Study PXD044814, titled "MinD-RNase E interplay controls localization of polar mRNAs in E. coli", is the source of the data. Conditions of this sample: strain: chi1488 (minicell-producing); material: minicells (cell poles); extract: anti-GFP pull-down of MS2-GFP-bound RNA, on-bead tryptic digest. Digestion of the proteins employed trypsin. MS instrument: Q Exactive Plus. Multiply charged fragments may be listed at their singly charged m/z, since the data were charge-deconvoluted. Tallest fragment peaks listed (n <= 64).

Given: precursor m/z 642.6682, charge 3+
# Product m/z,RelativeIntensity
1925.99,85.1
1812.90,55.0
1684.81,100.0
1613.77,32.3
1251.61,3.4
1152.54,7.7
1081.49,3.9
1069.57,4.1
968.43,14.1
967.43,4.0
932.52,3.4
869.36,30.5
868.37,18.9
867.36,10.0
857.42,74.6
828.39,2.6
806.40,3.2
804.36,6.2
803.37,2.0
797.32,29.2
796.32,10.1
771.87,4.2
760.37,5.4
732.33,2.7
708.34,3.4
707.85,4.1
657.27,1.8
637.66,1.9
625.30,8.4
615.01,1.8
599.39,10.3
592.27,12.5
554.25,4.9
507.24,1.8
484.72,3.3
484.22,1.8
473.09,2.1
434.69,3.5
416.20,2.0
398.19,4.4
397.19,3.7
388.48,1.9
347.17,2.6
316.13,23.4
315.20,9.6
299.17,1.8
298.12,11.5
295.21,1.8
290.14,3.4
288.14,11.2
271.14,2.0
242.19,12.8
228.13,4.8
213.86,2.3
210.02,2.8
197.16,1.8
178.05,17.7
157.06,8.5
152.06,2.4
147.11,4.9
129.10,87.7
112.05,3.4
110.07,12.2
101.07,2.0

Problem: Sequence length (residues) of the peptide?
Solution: Residue count: 18.

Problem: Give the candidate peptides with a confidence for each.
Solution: IKAAQYVASHPGEVC[Carbamidomethyl]PAK (confidence 99%)

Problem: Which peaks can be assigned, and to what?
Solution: imm(Q) (101.07), imm(H) (110.07), y1-H2O+ (129.10), y1+ (147.11), b2+ (242.19), AAQ internal (271.14), b3-H2O+ (295.21), y3+ (315.20), y13++ (707.85), y7+ (760.37), y14++ (771.87), b15++ (806.40), y8+ (857.42), b9+ (932.52), b10+ (1069.57), y10+ (1081.49), y11+ (1152.54), y12+ (1251.61), y15+ (1613.77), y16+ (1684.81), y17+ (1812.90), precursor+ (1925.99)

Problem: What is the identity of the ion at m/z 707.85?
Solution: m/z 707.85 corresponds to y13++, i.e. the last 13 residues (YVASHPGEVCPAK), charge 2+.

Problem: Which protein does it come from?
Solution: Alkyl hydroperoxide reductase C (ahpC, P0AE10), residues 152 to 169.

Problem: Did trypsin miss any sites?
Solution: After K2; 1 in total.

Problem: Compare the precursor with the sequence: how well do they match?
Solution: Calculated m/z: 642.6682; error: -0.1 ppm.